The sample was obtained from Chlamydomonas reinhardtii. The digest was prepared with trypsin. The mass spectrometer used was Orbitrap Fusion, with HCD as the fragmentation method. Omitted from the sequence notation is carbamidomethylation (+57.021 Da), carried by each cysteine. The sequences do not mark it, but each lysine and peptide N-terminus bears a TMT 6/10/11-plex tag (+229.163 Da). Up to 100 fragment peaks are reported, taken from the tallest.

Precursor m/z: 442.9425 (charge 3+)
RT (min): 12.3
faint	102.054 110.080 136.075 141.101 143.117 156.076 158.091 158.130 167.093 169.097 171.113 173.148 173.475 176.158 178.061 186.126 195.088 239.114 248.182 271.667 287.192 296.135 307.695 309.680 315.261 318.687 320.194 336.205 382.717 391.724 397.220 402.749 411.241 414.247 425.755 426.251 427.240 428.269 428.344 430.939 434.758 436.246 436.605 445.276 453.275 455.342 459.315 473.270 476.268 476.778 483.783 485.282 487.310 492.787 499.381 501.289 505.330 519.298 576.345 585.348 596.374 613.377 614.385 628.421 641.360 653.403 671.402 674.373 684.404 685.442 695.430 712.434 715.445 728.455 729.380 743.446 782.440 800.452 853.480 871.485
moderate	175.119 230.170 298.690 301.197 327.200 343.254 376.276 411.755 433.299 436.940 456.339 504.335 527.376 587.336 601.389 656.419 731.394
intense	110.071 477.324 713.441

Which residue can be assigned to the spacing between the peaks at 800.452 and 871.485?
Peak-to-peak difference 71.033; matches alanine (A), residue mass 71.037.

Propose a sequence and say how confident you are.
  IIAEGHTK, 99%

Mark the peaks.
102.054 E immonium; 110.071 H immonium; 167.093 internal-GH-CO; 195.088 internal-GH; 230.170 whole tag; 239.114 internal-HT; 296.135 internal-GHT; 298.690 y3-H2O^2+; 307.695 y3^2+; 315.261 a1; 327.200 y4-H2O^2+; 336.205 y4^2+; 343.254 b1; 376.276 y1; 391.724 y5-H2O^2+; 425.755 b6^2+; 427.240 y6-H2O^2+; 428.344 a2; 436.246 y6^2+; 436.940 p-H2O^3+; 456.339 b2; 459.315 y2-H2O; 477.324 y2; 483.783 y7-H2O^2+; 492.787 y7^2+; 499.381 a3; 527.376 b3; 596.374 y3-H2O; 614.385 y3; 628.421 a4; 656.419 b4; 671.402 y4; 685.442 a5; 695.430 b5-H2O; 713.441 b5; 782.440 y5-H2O; 800.452 y5; 853.480 y6-H2O; 871.485 y6

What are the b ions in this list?
b1, b2, b3, b4, b5 and b6.

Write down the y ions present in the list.
y1, y2, y3, y4, y5, y6 and y7.

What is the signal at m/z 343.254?
m/z 343.254 is due to b1, that is, the first residue (I), charge 1+.